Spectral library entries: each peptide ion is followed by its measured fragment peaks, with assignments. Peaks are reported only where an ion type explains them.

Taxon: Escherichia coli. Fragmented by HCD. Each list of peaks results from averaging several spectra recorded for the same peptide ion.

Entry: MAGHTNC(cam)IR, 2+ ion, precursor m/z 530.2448
104.053: I = 0.33 = imm. M
110.072: I = 0.85 = imm. H
158.093: I = 0.09 = y1-NH3
167.093: I = 0.22 = int(GH-CO)
175.090: I = 0.35 = a2
175.119: I = 0.47 = y1
195.088: I = 0.35 = int(GH)
203.085: I = 0.14 = b2
369.171: I = 0.19 = a4
391.690: I = 0.40 = y6-H2O^2
397.166: I = 0.10 = b4
400.695: I = 0.40 = y6^2
420.201: I = 0.37 = y7-H2O^2
429.206: I = 0.27 = y7^2
455.720: I = 0.15 = y8-H2O^2
464.725: I = 0.31 = y8^2
521.240: I = 0.17 = precursor-H2O^2
562.277: I = 0.38 = y4
663.325: I = 1.00 = y5
800.382: I = 0.12 = y6
857.406: I = 0.37 = y7
928.442: I = 0.20 = y8
P(correct): 99%

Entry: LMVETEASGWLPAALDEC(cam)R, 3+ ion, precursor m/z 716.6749
158.093: I = 0.08 = y1-NH3
159.092: I = 0.72 = imm. W
175.119: I = 0.32 = y1
217.137: I = 0.19 = a2
240.134: I = 0.25 = int(PAA)
245.131: I = 0.20 = b2
335.150: I = 0.16 = y2
464.192: I = 0.19 = y3
466.222: I = 0.16 = y8^2
579.217: I = 0.15 = y4
692.303: I = 0.17 = y5
763.336: I = 0.30 = y6
834.369: I = 0.23 = y7
835.383: I = 0.11 = y7 iso1
931.430: I = 1.00 = y8
1044.518: I = 0.07 = y9
P(correct): 99%